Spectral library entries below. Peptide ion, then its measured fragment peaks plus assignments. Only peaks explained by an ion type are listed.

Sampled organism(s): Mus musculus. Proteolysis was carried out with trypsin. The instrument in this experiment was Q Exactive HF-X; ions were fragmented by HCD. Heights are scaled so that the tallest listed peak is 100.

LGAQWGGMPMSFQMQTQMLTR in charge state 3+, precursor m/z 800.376
	mass=171.113, height=22 (b2+)
	mass=175.119, height=47 (y1+)
	mass=276.167, height=28 (y2+)
	mass=389.252, height=24 (y3+)
	mass=520.294, height=25 (y4+)
	mass=591.257, height=23 (int(PMSFQ))
	mass=648.349, height=37 (y5+)
	mass=749.398, height=82 (y6+)
	mass=877.454, height=79 (y7+)
	mass=1008.498, height=100 (y8+)
	mass=1136.560, height=37 (y9+)
Estimated confidence: 99%

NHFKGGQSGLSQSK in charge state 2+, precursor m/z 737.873
	mass=110.072, height=9 (immonium H)
	mass=129.103, height=34 (y1-H2O+)
	mass=147.113, height=14 (y1+)
	mass=216.135, height=7 (y2-H2O+)
	mass=224.115, height=7 (a2+)
	mass=234.145, height=16 (y2+)
	mass=235.083, height=39 (b2-NH3+)
	mass=252.109, height=100 (b2+)
	mass=344.195, height=8 (y3-H2O+)
	mass=345.176, height=4 (y3-NH3+)
	mass=381.168, height=6 (b3-H2O+)
	mass=382.156, height=9 (b3-NH3+)
	mass=399.178, height=37 (b3+)
	mass=449.237, height=14 (y4+)
	mass=527.272, height=5 (b4+)
	mass=619.335, height=13 (y6+)
	mass=729.362, height=44 (precursor-NH3++)
	mass=891.454, height=8 (y9+)
	mass=930.468, height=4 (y10-H2O+)
	mass=948.475, height=40 (y10+)
	mass=1076.575, height=32 (y11+)
	mass=1223.637, height=36 (y12+)
Estimated confidence: 99%

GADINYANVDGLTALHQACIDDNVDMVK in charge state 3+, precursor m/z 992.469
	mass=216.098, height=28 (a3+)
	mass=244.093, height=100 (b3+)
	mass=329.182, height=41 (a4+)
	mass=357.177, height=14 (b4+)
	mass=377.223, height=22 (y3+)
	mass=454.191, height=32 (b5-NH3+)
	mass=492.248, height=21 (y4+)
	mass=705.355, height=22 (y6+)
	mass=744.337, height=15 (y13++)
	mass=820.381, height=19 (y7+)
	mass=971.970, height=31 (y18++)
	mass=972.474, height=44 (y18++ M+1)
	mass=1029.481, height=35 (y19++)
	mass=1171.568, height=59 (y22++)
	mass=1222.552, height=34 (y11+)
	mass=1304.608, height=22 (b13+)
	mass=1310.115, height=29 (y24++)
	mass=1350.607, height=19 (y12+)
	mass=1487.663, height=42 (y13+)
	mass=1600.746, height=15 (y14+)
Estimated confidence: 99%

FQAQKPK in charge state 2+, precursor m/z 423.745
	mass=70.066, height=9 (immonium P)
	mass=84.045, height=2 (immonium Q-NH3)
	mass=84.081, height=23 (immonium K-NH3)
	mass=120.081, height=100 (immonium F)
	mass=129.103, height=54 (y1-H2O+)
	mass=130.087, height=11 (y1-NH3+)
	mass=147.113, height=22 (y1+)
	mass=200.103, height=11 (int(QA))
	mass=244.166, height=20 (y2+)
	mass=259.107, height=11 (b2-NH3+)
	mass=276.135, height=20 (b2+)
	mass=341.699, height=10 (y6-NH3++)
	mass=372.263, height=7 (y3+)
	mass=571.358, height=39 (y5+)
	mass=682.387, height=7 (y6-NH3+)
	mass=699.412, height=5 (y6+)
Estimated confidence: 99%